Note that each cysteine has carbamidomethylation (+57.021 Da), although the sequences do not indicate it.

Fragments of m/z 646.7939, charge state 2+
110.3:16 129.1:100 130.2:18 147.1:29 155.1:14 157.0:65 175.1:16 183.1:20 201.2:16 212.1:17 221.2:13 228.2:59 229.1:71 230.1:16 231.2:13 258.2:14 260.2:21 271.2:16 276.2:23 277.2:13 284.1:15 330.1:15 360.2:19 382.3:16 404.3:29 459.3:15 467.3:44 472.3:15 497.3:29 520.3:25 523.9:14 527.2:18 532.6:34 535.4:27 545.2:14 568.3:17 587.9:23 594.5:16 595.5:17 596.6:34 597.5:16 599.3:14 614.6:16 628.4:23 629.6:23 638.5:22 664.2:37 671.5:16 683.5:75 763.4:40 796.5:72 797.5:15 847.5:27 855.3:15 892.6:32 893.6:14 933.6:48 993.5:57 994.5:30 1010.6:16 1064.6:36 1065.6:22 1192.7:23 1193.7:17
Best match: NNMHLSGNSYR
Confidence: 0.99
Formula: C52H81N19O18S
Precursor error: +0.4 ppm
Matched intensity: 28%
Backbone bonds with an ion: 4 of 10
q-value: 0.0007
Order not fixed by the main ion series: S6-R11
Peak assignments: 110.3 [Imm-H]; 201.2 [a2]; 212.1 [b2-NH3]; 229.1 [b2]; 360.2 [b3]; 467.3 [y8²⁺]; 497.3 [b4]; 683.5 [y6]; 796.5 [y7]; 797.5 [y7 isotope]; 933.6 [y8]; 1064.6 [y9]; 1065.6 [y9 isotope]

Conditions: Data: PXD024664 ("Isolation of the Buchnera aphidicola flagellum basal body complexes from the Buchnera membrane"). Organism: Buchnera aphidicola str. APS (Acyrthosiphon pisum). Experimental condition: strain: APS (symbiont of Acyrthosiphon pisum); material: Buchnera cells isolated from pea aphids; host: Acyrthosiphon pisum line LSR1, 4th instar. Proteins were digested with trypsin. Which instrument? Orbitrap Fusion. Fragments were measured at unit resolution, so match them within 0.5 m/z.